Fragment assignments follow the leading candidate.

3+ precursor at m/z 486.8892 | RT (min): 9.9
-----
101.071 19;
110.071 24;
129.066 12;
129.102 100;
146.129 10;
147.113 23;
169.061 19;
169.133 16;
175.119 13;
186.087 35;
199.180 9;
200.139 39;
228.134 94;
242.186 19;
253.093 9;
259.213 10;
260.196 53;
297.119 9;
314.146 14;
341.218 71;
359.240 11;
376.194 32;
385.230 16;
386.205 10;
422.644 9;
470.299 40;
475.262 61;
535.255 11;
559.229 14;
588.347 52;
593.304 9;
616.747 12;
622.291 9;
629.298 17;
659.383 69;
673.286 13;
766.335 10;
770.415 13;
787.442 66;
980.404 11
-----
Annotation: 147.113 -> y1, 535.255 -> y4, 622.291 -> y5, 980.404 -> y9, 559.229 -> y10++, 616.747 -> y11++, 673.286 -> y12++, 766.335 -> b7, 129.102 -> y1-H2O, 386.205 -> y3-H2O, 199.180 -> a2, 101.071 -> immonium Q, 110.071 -> immonium H
Match: IIDHDGDASMEQK (90%)
Mass error: +0.1 ppm
Cleavages seen: 8 of 12
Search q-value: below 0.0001
Protein: Sulfate adenylyltransferase subunit 2 (cysD, B2URN8)
Protein positions: 285-297
Neutral mass: 1457.646 Da
Residues the ladder does not order: D5-D7, M10-Q12

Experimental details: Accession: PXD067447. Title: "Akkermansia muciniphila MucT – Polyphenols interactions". Organism(s): Akkermansia muciniphila ATCC BAA-835. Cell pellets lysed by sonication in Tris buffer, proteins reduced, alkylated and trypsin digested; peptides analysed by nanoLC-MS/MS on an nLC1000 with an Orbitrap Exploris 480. Experimental condition: strain: MucT (ATCC BAA-835); material: cells; medium: basal medium; treatment: vehicle control; time: 21 h. Peptides were produced with trypsin as the protease. MS instrument: Orbitrap Exploris 480 | fragmentation: HCD.